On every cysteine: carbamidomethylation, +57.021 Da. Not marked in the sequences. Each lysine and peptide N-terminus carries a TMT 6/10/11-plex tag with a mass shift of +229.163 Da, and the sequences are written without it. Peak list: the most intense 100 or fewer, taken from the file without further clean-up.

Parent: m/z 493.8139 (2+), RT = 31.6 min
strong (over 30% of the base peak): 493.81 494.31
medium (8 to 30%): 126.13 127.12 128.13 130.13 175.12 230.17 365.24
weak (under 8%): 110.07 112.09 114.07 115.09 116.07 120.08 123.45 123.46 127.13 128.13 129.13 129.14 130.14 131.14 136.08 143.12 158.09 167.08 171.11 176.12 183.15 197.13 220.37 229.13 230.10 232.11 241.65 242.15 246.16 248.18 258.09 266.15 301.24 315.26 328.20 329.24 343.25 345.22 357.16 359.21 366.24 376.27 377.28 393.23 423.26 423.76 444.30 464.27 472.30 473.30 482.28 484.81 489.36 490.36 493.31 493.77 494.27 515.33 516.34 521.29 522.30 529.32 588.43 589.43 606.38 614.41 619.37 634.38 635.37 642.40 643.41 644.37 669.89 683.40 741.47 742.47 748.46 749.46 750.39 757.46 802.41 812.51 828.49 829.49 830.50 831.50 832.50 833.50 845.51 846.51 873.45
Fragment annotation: 493.81 (p²⁺); 494.31 (p²⁺ 13C); 175.12 (y_1); 130.13 (reporter ion); 126.13 (reporter ion); 128.13 (reporter ion); 127.12 (reporter ion); 230.17 (whole tag); 131.14 (reporter ion); 130.14 (reporter ion); 129.13 (reporter ion); 642.40 (b_4); 472.30 (b_2); 741.47 (b_5); 229.13 (y_2-NH3); 158.09 (y_1-NH3); 515.33 (y_5); 812.51 (b_6); 343.25 (b_1); 529.32 (b_3); 644.37 (y_6); 345.22 (y_3); 112.09 (imm R-NH3); 742.47 (b_5 13C); 643.41 (b_4 13C); 315.26 (a_1); 614.41 (a_4); 444.30 (a_2); 484.81 (p-H2O²⁺); 129.14 (reporter ion); 328.20 (y_3-NH3); 246.16 (y_2); 473.30 (b_2 13C); 128.13 (reporter ion); 127.13 (reporter ion); 516.34 (y_5 13C); 176.12 (y_1 13C)
Proposed sequence: LEGLVAR
Confidence in the match: very high
Other contenders: n/a
Calculated monoisotopic mass: 985.6123 Da
Precursor mass error: +0.9 ppm
Share of listed intensity explained: 64%
Backbone bonds with an ion: 6 of 6
From protein: Isoleucine--tRNA ligase (ileS, A0A6P1ZMJ1)
Protein positions: 304-310
Observed mass: 985.613 Da
Order not shown by the fragments: none
Probable co-eluting peptide: LGAYPCVLK [z=3] - 376.27 (y_1); 489.36 (y_2); 588.43 (y_3); 634.38 (b_4); 748.46 (y_4); 845.51 (y_5)

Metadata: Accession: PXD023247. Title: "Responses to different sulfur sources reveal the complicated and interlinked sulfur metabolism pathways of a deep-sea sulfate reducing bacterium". The sample under study is from Oceanidesulfovibrio marinus. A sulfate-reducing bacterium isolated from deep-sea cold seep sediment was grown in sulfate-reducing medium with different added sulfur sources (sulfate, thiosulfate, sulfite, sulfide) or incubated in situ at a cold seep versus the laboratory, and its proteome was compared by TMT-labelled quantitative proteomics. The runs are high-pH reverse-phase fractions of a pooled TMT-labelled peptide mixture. Recorded for this sample: run type: fraction series; strain: CS1; material: cells. Digestion of the proteins employed trypsin. The peptide ions were fragmented by HCD; the mass spectrometer was Q Exactive Plus.